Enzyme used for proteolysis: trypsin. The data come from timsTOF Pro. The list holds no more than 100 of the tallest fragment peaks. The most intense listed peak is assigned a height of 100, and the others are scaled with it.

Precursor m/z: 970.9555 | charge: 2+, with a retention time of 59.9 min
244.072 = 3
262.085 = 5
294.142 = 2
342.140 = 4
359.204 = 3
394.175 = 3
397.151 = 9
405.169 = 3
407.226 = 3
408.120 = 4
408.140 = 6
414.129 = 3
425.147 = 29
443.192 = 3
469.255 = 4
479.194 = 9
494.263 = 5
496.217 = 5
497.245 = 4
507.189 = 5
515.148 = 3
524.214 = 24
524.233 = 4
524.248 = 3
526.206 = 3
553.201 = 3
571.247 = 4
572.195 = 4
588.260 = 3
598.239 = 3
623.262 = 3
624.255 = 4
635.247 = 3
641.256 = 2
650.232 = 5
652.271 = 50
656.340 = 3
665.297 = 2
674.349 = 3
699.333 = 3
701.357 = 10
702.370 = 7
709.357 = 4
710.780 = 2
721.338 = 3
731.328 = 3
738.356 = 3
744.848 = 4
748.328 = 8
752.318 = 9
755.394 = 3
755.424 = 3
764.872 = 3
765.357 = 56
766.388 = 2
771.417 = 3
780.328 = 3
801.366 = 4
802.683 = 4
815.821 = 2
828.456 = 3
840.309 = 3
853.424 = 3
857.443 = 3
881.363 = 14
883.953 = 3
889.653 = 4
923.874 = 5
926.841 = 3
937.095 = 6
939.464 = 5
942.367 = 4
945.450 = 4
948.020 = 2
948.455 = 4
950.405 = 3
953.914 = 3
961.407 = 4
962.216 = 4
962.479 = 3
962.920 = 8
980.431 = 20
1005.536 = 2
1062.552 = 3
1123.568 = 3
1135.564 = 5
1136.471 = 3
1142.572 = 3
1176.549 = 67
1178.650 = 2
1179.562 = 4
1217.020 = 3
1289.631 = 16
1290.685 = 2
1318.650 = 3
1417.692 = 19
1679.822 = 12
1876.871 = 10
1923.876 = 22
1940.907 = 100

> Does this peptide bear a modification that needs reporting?
Yes, specifically oxidation on M1 and carbamidomethylation on C14.

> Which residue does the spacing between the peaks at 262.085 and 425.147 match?
Delta = 163.062; match: tyrosine (Y) (residue mass 163.063).

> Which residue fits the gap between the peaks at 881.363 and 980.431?
Peak-to-peak difference 99.068; matches valine (V), residue mass 99.068.

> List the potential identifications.
M(+15.99)NYVQLPVVEQETC(+57.02)SK
Probability: 0.99

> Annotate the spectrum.
b2-H2O at 244.072, b2 at 262.085, y3 at 394.175, a3 at 397.151, b3-NH3 at 408.120, b3 at 425.147, a4 at 496.217, b4-NH3 at 507.189, b4 at 524.214, b5-NH3 at 635.247, b5 at 652.271, b6-CH4SO at 701.357, b6-NH3 at 748.328, y6 at 752.318, b6 at 765.357, y7 at 881.363, y8 at 980.431, y10 at 1176.549, y11 at 1289.631, y12 at 1417.692, y14 at 1679.822, precursor at 1940.907

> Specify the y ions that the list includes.
y3, y6, y7, y8, y10, y11, y12 and y14.

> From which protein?
Vitamin K-dependent protein C (c1r, A0A8C9YK73, Sander lucioperca), residues 629 to 644.

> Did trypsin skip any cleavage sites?
None present.